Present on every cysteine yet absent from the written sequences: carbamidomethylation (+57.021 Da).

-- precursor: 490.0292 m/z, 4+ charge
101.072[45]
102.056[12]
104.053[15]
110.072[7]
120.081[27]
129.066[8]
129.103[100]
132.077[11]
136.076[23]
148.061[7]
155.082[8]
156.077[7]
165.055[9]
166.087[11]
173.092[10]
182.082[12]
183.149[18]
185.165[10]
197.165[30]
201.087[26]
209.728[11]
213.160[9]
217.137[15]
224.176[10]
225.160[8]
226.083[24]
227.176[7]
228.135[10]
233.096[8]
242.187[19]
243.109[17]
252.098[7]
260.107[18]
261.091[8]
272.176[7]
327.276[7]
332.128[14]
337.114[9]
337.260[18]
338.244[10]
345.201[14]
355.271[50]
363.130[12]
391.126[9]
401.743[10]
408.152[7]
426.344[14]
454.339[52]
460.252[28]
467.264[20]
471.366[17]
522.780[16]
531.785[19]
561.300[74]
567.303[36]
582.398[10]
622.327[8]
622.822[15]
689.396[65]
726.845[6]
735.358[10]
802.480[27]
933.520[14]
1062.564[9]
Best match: KLLVQNQAEMIKTGRLD - firm
Modified residues: none | Molecular formula: C84H149N25O26S | Matched intensity: 63% | Backbone bonds with an ion: 11 of 16 | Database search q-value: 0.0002 | Protein match: ADP/ATP translocase (BOX15_Mlig015634g1, A0A267FYQ0) | Position in protein: 38-54 | Protein's organism: Macrostomum lignano
Peaks accounted for: 101.072 = imm(Q), 102.056 = imm(E), 104.053 = imm(M), 173.092 = internal-AE-CO, 185.165 = internal-LV-CO, 201.087 = internal-AE, 213.160 = internal-LV, 224.176 = b2-H2O, 225.160 = b2-NH3, 227.176 = internal-LL, 228.135 = internal-VQ, 233.096 = internal-EM-CO, 242.187 = b2, 243.109 = internal-QN, 261.091 = internal-EM, 327.276 = a3, 332.128 = internal-AEM, 337.260 = b3-H2O, 338.244 = b3-NH3, 345.201 = y6(2+), 355.271 = b3, 401.743 = y7(2+), 426.344 = a4, 454.339 = b4, 460.252 = y4, 467.264 = y8(2+), 522.780 = y9-H2O(2+), 531.785 = y9(2+), 561.300 = y5, 567.303 = y10(2+), 582.398 = b5, 622.327 = y11-H2O(2+), 622.822 = y11-NH3(2+), 689.396 = y6, 802.480 = y7, 933.520 = y8, 1062.564 = y9

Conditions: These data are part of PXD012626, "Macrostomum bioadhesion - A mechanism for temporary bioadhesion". The material is from Macrostomum lignano. Proteins were cut into peptides with Lys-N. Instrument: Q Exactive (fragmentation by HCD).